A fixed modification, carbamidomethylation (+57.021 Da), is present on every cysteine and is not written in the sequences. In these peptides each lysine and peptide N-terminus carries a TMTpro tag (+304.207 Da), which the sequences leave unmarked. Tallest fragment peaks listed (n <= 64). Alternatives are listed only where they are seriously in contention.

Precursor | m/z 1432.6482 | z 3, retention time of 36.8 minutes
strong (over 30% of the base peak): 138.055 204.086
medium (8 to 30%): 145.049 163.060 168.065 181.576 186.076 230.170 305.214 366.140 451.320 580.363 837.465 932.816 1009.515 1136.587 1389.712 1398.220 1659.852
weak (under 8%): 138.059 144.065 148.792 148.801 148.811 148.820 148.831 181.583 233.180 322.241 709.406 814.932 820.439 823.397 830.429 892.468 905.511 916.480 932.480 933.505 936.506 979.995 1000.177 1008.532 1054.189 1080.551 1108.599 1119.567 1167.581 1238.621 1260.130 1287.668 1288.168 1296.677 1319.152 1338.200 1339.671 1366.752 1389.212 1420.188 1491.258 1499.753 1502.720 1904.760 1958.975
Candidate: unknown

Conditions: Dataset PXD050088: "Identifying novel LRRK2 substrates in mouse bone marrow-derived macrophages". Sample from Mus musculus. Experimental condition: material: bone marrow-derived macrophages. Enzymatic digestion was performed using trypsin. Run on Orbitrap Eclipse, fragmented with HCD.